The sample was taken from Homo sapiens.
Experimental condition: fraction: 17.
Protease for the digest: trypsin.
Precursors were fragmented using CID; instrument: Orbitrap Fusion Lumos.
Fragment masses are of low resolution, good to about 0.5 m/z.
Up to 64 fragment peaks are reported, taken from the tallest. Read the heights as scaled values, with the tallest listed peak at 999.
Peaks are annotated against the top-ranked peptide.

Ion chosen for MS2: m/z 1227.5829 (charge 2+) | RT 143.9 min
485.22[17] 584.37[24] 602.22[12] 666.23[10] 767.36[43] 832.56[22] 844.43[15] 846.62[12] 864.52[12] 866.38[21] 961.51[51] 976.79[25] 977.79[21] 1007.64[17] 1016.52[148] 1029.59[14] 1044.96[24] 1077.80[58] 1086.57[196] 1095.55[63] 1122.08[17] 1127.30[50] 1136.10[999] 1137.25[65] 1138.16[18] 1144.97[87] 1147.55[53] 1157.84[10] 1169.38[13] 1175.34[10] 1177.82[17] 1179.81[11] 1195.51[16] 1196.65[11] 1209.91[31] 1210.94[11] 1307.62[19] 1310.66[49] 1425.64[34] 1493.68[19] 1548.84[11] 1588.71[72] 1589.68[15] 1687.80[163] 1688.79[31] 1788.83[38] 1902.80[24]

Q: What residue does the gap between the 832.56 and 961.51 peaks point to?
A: It works out to 128.95, which fits glutamate (E) (residue mass 129.04).

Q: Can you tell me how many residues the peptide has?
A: 19 residues in total.

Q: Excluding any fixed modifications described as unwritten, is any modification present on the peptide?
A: Yes, record a TMT 6/10/11-plex tag on the N-terminus.

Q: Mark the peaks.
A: y7 = 767.36; y8 +V = 866.38; b5 = 832.56; b6 +E = 961.51; b8 +GE = 1147.55; b9 +Y = 1310.66; b10 +D = 1425.64; b11 +Y = 1588.71; b12 +V = 1687.80; b13 +T = 1788.83; b14 +N = 1902.80; b11+i = 1589.68; b12+i = 1688.79

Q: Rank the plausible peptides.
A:
1. (+229.16)-LIDNFEGEYDYVTNEGTVF (prob. 99%)

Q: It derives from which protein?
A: Prolyl endopeptidase (PREP, P48147), residues 282 to 300.